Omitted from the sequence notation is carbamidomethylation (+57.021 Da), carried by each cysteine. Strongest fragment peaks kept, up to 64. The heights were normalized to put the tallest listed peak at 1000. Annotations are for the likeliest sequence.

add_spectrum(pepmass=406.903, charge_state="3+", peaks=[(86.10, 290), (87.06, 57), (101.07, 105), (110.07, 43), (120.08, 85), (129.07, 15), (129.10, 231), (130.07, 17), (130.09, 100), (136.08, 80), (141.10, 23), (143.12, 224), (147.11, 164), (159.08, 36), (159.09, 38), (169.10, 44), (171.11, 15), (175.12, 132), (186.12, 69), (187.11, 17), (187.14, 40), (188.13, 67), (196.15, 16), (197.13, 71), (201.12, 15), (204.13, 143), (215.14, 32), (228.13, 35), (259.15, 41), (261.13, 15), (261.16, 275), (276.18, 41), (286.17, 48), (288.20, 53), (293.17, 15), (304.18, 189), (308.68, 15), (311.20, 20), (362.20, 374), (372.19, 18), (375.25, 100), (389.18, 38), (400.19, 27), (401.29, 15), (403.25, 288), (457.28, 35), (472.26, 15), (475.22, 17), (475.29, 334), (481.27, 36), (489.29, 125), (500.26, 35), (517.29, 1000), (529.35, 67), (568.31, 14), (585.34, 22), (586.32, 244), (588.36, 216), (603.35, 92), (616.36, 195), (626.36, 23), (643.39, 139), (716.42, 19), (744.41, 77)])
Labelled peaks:
147.11 → y1
204.13 → y2
261.16 → y3
362.20 → y4
475.29 → y5
603.35 → y6
304.18 → b2
403.25 → b3
517.29 → b4
616.36 → b5
308.68 → b5²⁺
744.41 → b6
129.10 → y1-H2O
130.09 → y1-NH3
186.12 → y2-H2O
187.11 → y2-NH3
457.28 → y5-H2O
585.34 → y6-H2O
586.32 → y6-NH3
293.17 → y6-H2O²⁺
286.17 → b2-H2O
500.26 → b4-NH3
276.18 → a2
375.25 → a3
489.29 → a4
588.36 → a5
159.08 → int(TG)
187.14 → int(LT-CO)
197.13 → int(LT-H2O)
215.14 → int(LT)
228.13 → int(VQ)
86.10 → imm(L/I)
87.06 → imm(N)
101.07 → imm(Q)
120.08 → imm(F)
Leading candidate: RFVNVQLTGGK (99%)
Modifications: none
Theoretical neutral mass: 1217.6881 Da
Explained intensity: 80%
Organism: Verticillium dahliae
Residues whose order the peaks leave open: R1-F2

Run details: The sample was prepared from Verticillium dahliae JR2. Conditions of this sample: strain: JR2; material: mycelium; medium: potato dextrose medium; time: 72 h growth; extract: GFP-Trap affinity pull-down. The proteins were cleaved with trypsin. The instrument was Q Exactive HF. Peaks come from MaxQuant's processed lists, in which most multiply charged fragments are given as 1+.